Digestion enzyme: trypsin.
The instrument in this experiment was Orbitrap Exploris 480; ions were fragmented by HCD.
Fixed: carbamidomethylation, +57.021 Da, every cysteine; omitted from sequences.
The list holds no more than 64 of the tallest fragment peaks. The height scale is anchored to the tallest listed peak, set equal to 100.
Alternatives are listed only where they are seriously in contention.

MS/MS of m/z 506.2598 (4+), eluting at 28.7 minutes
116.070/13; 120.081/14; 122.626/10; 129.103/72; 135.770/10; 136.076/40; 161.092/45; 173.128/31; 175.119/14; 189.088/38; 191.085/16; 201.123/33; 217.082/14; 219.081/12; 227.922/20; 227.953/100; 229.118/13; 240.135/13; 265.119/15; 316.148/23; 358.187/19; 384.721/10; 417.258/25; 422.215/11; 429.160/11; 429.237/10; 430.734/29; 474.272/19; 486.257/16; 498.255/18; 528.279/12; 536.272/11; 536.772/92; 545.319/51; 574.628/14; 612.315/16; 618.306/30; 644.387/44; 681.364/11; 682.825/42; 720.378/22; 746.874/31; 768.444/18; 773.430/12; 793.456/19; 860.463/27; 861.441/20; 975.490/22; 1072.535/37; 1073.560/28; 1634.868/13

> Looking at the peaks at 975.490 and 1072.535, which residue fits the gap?
The two peaks differ by 97.045; this matches proline (P), residue mass 97.053.

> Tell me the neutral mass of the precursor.
It is 2021.010 Da, since (m/z − 1.00728) × 4 gives that value.

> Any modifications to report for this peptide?
No modifications to list.

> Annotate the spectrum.
136.076,Y immonium
161.092,a2
173.128,internal SL-CO
175.119,y1
189.088,b2
201.123,internal SL
217.082,internal SE
229.118,internal LD
358.187,y9+++
417.258,y3
422.215,y7-NH3++
429.160,internal PDSE
429.237,internal SLDI
430.734,y7++
486.257,internal DIKE
498.255,y12+++
536.772,y9++
545.319,y4
618.306,y10++
644.387,y5
682.825,y11++
746.874,y12++
773.430,y6
860.463,y7
975.490,y8
1072.535,y9

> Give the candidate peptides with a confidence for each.
TSLDIKEYPDSEVQKNR, secure, 99%

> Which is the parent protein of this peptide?
Thiopurine S-methyltransferase (TPMT, G5AXT8, Heterocephalus glaber), residues 6 to 22.

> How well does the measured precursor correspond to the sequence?
The expected m/z is 506.2589, making the error +1.8 ppm.

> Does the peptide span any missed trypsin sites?
Yes; the enzyme missed 2, after K6 and K15.